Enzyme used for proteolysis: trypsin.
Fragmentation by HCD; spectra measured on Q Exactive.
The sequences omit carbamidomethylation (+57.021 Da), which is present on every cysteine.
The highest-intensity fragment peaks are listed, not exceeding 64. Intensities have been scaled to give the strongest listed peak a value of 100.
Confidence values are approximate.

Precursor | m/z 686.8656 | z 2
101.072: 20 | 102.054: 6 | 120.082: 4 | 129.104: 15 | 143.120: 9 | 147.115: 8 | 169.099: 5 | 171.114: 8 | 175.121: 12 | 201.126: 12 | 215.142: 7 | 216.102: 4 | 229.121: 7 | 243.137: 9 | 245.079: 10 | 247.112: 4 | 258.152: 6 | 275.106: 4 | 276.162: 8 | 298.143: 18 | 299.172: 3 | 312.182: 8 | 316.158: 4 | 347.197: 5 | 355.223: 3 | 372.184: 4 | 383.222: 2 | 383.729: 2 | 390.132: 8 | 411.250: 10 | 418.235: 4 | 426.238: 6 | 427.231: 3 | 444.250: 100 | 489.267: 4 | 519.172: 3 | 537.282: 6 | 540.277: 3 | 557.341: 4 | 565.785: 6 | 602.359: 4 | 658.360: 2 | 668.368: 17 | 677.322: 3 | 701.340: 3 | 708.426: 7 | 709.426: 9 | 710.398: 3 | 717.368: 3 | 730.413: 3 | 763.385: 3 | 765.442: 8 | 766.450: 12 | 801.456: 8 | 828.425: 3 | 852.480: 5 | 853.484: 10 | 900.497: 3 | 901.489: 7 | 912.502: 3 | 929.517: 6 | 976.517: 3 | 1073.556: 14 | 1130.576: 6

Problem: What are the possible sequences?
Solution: {"DLSQQAQLAAAEK": "99%"}

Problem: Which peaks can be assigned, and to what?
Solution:
147.115 y1
276.162 y2
347.197 y3
418.235 y4
602.359 y6
730.413 y7
801.456 y8
929.517 y9
229.121 b2
316.158 b3
129.104 y1-H2O
298.143 b3-H2O
201.126 a2
101.072 immonium Q

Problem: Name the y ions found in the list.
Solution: y1, y2, y3, y4, y6, y7, y8 and y9.

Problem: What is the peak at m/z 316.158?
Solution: m/z 316.158 is identified as b3, representing the first 3 residues (DLS), charge 1+.